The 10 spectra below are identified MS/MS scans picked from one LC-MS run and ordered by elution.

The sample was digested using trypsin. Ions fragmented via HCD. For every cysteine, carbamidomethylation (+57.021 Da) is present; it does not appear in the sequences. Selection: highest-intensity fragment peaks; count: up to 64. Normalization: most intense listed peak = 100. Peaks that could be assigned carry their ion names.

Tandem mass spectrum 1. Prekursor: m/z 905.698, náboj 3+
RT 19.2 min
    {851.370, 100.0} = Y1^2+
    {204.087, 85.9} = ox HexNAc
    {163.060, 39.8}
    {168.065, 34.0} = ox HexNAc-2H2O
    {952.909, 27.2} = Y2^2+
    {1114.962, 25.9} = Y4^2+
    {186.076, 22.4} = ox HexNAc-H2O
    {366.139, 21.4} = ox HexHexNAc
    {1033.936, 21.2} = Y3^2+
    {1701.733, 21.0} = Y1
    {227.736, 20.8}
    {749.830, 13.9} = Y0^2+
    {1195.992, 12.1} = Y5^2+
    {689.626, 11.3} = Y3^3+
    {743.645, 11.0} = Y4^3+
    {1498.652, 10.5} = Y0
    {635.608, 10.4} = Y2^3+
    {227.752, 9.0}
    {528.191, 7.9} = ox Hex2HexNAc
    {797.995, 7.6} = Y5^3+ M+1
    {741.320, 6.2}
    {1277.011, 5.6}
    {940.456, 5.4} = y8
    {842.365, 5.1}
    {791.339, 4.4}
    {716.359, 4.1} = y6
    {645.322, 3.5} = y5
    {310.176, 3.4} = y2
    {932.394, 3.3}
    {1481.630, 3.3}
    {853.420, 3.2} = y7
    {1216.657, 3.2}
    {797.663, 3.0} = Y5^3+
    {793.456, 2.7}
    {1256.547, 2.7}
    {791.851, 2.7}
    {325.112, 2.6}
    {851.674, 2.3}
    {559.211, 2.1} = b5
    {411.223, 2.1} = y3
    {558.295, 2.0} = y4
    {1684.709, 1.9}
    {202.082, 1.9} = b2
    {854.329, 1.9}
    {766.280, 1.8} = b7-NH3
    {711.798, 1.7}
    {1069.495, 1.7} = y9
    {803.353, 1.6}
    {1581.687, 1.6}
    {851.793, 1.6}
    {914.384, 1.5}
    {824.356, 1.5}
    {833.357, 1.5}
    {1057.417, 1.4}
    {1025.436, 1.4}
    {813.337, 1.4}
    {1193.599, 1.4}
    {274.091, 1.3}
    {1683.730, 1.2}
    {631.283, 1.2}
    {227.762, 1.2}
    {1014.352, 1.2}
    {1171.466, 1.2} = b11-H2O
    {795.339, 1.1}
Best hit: SNNN[Glycan:HexNAc2Hex5]ESHASFTYK (probable, 90%)
Precursor neutral mass: 2714.072 Da
Residues whose order the peaks leave open: S1-N2, Y12-K13

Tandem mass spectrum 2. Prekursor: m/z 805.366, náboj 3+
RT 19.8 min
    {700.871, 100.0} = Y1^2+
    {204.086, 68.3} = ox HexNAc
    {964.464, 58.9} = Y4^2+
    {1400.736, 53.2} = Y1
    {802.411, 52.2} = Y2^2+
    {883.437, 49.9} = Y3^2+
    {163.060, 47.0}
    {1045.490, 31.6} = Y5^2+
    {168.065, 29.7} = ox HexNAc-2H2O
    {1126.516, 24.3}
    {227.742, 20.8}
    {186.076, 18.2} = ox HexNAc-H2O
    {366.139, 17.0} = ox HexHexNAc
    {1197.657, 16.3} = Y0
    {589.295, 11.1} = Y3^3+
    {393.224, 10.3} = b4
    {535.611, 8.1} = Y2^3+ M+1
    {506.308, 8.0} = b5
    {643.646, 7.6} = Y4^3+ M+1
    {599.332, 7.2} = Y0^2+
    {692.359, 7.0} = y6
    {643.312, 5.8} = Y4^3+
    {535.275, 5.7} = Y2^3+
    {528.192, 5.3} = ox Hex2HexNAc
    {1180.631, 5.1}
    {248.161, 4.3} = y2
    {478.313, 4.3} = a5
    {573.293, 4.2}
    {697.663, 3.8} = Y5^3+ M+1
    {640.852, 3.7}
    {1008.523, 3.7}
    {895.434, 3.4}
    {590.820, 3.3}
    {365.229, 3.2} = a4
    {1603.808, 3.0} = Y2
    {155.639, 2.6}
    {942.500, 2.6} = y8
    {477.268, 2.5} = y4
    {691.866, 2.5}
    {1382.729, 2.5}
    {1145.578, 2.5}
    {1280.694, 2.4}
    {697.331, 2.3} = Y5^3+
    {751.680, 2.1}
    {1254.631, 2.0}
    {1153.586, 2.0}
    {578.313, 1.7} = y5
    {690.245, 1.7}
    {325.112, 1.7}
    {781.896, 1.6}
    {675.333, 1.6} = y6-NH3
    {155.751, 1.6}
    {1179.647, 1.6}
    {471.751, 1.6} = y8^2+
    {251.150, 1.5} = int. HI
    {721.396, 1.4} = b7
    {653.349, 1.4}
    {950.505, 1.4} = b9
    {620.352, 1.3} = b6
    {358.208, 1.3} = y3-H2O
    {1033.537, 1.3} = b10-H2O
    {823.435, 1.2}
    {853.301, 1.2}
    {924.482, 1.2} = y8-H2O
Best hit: VGVHIN[Glycan:HexNAc2Hex5]TTQTK (probable, 90%)
Precursor neutral mass: 2413.076 Da
Residues whose order the peaks leave open: V1-V3, T8-Q9, T10-K11

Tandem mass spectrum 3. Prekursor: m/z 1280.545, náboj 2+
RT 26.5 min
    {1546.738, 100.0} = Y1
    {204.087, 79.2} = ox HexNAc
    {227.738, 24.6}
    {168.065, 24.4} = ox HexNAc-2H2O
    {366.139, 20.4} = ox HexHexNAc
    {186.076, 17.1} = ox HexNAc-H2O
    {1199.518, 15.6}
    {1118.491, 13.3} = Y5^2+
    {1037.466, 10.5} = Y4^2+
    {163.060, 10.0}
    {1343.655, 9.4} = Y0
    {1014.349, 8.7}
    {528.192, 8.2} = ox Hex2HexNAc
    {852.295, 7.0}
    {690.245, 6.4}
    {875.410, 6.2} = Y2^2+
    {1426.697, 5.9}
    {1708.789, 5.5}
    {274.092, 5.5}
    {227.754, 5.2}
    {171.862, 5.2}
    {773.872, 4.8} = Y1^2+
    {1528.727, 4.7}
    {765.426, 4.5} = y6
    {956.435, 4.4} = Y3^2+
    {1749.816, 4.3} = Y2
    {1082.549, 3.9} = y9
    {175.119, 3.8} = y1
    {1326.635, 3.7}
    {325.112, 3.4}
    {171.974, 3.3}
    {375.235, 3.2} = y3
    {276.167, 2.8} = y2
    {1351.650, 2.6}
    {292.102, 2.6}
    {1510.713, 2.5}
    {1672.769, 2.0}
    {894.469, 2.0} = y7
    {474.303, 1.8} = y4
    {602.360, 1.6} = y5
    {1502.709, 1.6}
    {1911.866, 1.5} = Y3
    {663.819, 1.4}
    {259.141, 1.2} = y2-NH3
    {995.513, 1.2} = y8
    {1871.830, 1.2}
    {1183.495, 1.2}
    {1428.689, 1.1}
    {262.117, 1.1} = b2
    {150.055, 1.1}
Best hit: FNSTEYQVVTR carrying about 1216 Da of N-glycan of unsettled composition (probable, 90%)
Precursor neutral mass: 2559.075 Da

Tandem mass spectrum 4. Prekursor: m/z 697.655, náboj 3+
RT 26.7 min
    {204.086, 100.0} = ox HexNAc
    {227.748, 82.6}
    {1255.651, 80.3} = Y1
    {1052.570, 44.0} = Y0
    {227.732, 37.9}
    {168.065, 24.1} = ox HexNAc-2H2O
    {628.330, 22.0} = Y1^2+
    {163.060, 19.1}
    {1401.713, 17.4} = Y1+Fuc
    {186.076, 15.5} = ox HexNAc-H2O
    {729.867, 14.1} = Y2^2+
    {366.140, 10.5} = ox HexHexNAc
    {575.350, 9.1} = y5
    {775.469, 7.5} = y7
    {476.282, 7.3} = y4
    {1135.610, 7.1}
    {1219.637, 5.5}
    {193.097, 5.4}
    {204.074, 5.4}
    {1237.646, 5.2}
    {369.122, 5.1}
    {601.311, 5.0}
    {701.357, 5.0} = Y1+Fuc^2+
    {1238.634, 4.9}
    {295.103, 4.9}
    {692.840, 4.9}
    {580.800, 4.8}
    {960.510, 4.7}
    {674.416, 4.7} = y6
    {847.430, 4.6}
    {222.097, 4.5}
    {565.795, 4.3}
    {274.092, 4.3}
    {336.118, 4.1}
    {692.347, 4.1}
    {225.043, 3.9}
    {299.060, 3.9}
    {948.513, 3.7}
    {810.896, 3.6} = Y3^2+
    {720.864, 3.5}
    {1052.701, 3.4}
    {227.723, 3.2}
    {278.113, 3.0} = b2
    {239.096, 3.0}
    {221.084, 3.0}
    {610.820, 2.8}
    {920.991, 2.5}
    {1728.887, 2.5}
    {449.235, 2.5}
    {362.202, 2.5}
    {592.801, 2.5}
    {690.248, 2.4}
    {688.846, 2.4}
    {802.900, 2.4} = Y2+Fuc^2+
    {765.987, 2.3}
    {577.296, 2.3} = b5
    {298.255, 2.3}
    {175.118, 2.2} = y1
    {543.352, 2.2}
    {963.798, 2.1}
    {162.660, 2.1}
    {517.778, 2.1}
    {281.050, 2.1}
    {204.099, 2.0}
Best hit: N[Glycan:HexNAc2Hex3Fuc1]YTVVLSTR (probable, 90%)
Precursor neutral mass: 2089.943 Da
Residues whose order the peaks leave open: N1-Y2, L6-T8

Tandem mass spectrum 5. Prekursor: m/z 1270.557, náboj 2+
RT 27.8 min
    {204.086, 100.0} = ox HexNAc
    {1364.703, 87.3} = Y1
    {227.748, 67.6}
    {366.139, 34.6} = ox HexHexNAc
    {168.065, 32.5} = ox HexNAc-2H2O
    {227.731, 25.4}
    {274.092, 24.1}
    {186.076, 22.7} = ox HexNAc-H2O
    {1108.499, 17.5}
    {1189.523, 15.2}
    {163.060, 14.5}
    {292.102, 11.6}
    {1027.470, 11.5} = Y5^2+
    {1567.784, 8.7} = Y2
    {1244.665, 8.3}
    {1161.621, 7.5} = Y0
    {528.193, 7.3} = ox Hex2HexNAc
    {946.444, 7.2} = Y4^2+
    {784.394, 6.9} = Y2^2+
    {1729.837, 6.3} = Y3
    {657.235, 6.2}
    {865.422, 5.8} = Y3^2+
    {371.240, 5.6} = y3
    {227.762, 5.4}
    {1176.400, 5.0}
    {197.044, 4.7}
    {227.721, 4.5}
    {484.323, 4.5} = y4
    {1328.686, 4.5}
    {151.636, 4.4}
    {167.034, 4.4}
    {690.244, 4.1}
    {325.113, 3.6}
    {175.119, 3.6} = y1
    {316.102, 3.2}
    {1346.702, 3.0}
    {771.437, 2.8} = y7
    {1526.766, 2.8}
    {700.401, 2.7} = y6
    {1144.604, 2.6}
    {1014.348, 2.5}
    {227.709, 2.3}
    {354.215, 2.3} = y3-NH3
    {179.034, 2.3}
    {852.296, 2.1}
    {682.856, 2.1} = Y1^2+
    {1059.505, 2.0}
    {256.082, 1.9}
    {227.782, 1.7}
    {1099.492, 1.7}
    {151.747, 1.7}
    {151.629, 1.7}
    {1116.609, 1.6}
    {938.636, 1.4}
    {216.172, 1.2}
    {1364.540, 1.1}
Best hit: IYNASELPVR with an N-glycan of about 1378 Da, composition not settled (probable, 90%)
Precursor neutral mass: 2539.099 Da

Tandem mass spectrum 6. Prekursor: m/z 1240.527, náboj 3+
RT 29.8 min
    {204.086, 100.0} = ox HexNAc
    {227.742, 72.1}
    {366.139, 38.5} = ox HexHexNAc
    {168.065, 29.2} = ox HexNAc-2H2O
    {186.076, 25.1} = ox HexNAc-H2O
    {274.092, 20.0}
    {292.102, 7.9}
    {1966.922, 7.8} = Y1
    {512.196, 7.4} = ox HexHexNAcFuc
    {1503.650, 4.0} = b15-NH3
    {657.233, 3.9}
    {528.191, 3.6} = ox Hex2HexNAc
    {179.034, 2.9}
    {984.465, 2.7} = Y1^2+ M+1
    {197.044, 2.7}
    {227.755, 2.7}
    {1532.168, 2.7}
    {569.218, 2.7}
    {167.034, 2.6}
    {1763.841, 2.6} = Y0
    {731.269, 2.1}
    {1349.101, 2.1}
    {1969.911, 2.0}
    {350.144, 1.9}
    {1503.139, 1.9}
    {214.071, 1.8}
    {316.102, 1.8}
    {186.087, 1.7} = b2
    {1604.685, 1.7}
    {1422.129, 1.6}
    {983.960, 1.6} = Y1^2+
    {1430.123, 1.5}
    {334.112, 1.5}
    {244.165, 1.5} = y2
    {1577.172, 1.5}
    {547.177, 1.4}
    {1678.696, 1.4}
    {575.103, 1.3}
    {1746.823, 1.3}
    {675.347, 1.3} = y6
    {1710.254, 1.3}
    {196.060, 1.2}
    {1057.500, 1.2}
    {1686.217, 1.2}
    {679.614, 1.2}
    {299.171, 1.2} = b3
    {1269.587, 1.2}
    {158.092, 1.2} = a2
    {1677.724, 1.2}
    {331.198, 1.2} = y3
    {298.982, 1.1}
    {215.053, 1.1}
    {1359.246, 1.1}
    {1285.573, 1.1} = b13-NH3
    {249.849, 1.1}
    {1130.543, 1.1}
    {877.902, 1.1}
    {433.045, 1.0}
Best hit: NAIQAFGNGTDVNMSPK with an N-glycan of about 1956 Da, composition not settled (probable, 90%)
Precursor neutral mass: 3718.559 Da

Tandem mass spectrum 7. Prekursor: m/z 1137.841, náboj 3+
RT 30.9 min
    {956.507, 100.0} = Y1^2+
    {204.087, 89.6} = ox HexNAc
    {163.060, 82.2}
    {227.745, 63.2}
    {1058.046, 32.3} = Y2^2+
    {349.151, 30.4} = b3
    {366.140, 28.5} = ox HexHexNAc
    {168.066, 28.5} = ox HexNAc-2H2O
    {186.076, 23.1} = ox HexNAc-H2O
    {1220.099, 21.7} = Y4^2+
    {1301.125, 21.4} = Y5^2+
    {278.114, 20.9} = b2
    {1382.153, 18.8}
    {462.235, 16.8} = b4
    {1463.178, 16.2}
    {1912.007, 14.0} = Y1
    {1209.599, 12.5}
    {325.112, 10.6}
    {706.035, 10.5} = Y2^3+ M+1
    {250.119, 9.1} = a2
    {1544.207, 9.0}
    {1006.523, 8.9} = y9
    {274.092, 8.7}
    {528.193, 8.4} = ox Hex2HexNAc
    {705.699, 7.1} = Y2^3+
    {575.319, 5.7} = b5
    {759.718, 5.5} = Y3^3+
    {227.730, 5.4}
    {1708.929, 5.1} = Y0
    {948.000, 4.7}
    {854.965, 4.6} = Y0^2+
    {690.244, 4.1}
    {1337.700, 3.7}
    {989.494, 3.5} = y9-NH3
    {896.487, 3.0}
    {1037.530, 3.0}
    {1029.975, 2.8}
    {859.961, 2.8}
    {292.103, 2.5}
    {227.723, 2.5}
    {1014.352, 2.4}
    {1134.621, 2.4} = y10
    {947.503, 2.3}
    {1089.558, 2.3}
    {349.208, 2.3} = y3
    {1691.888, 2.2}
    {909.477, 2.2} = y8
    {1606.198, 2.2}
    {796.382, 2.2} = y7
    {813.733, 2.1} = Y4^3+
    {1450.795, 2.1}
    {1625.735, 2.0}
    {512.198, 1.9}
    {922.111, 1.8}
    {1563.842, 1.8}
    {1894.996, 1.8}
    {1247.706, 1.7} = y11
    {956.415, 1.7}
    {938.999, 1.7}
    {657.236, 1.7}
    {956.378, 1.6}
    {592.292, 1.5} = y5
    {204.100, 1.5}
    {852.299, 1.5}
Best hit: NYAIIKPIGFNETTK, glycosylated (about 1703 Da of glycan, composition uncertain) (probable, 90%)
Precursor neutral mass: 3410.501 Da

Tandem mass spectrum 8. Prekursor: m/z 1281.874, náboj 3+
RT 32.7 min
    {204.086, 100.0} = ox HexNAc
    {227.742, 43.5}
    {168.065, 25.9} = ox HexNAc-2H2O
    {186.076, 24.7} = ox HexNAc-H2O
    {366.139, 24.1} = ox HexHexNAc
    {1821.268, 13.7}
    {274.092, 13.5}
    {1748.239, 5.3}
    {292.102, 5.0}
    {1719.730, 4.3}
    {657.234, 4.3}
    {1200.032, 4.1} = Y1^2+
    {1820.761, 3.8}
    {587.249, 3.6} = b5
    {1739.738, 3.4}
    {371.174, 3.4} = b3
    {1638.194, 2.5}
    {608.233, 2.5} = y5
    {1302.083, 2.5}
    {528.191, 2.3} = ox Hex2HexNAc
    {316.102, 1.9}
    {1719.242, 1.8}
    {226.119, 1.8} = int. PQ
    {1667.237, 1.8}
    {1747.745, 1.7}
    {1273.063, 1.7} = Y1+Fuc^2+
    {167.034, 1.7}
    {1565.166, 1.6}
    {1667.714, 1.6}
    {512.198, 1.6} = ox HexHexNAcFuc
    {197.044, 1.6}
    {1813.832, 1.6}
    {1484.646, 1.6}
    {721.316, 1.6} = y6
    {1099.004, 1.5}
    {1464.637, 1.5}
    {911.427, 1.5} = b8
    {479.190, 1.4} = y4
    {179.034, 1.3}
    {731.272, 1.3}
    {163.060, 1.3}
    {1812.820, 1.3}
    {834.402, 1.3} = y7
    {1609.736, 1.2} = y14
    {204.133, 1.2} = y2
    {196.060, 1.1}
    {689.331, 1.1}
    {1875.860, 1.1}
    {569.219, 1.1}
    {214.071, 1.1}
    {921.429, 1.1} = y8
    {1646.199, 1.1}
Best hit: CPLTDPQVSNYSLIECDGK plus an N-glycan near 1648 Da; its composition is open (probable, 90%)
Precursor neutral mass: 3842.600 Da

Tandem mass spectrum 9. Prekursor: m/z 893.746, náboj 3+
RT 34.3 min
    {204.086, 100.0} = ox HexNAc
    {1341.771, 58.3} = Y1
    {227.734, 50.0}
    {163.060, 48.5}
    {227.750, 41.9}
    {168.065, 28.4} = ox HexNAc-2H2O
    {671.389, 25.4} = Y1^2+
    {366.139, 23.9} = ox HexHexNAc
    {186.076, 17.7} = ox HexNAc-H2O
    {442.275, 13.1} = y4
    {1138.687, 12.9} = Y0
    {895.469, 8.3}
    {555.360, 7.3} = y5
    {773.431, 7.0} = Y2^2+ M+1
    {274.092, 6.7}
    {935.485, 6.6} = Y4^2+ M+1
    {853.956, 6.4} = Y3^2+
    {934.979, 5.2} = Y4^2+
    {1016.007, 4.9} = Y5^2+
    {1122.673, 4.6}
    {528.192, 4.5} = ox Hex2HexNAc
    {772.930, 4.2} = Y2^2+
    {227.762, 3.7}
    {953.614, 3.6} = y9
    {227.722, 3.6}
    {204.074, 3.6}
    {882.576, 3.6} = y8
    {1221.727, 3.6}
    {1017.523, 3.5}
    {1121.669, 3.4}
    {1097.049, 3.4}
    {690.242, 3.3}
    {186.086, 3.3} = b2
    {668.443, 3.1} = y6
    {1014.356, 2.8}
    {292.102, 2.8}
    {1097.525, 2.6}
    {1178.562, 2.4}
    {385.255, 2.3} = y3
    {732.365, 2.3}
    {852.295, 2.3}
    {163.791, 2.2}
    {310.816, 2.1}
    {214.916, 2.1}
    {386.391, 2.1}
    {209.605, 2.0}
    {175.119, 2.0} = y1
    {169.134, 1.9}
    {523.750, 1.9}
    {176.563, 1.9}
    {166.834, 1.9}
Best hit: ANATLLLGPLR plus an N-glycan near 1541 Da; its composition is open (probable, 90%)
Precursor neutral mass: 2678.216 Da

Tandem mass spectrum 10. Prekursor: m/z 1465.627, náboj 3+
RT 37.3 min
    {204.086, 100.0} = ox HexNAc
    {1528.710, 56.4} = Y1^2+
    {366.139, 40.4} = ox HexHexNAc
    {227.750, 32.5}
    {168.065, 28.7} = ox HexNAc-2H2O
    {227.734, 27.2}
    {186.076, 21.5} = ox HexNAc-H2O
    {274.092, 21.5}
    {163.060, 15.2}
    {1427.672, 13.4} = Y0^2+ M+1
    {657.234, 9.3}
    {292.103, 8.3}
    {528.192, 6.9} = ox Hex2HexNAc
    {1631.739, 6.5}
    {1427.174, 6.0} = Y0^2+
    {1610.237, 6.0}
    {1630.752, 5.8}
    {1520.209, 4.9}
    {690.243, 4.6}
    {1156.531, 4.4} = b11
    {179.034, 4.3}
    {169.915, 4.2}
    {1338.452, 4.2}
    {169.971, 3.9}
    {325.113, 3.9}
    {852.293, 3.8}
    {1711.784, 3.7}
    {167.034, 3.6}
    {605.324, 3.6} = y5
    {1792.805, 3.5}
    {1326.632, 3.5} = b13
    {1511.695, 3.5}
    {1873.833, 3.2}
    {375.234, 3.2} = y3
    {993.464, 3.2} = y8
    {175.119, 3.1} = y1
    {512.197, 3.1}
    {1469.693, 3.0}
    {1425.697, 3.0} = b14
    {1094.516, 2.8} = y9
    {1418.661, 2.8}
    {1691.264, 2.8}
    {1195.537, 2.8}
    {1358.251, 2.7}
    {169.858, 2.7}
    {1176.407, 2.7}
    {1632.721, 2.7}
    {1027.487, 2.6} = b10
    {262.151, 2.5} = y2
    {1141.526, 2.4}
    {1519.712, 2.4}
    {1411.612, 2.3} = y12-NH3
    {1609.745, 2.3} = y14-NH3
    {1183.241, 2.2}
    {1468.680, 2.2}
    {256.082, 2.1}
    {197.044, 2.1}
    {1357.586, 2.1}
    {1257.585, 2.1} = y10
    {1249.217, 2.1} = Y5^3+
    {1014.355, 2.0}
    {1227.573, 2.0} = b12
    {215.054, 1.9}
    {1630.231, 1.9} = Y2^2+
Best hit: GIASLTMDTHEAVVGNYTCEVTELSR, glycosylated (about 1541 Da of glycan, composition uncertain), taking the precursor as the M+1 isotope peak (probable, 90%)
Precursor neutral mass: 4393.859 Da